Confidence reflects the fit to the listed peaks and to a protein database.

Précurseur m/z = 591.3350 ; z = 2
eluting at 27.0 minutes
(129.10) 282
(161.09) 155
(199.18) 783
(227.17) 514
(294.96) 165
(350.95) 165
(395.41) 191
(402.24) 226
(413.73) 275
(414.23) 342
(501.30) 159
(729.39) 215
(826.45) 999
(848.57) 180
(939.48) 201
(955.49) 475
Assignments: 402.24 [y3], 729.39 [y6], 826.45 [y7], 413.73 [y7++], 955.49 [y8], 227.17 [b2], 199.18 [a2]
Possible sequences: {"ILEPNNVNLR": "90%"}
Modifications: none | Molecular formula: C51H88N16O16 | Calculated mass: 1180.6564 Da | Matched intensity: 65% | Bonds covered: 4 of 9 | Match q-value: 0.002 | Measured neutral mass: 1180.655 Da | Order not fixed by the main ion series: N5-V7, N8-R10

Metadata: Conditions of this sample: organism: Plasmodium falciparum. Protease: trypsin. Fragmentation was carried out by HCD.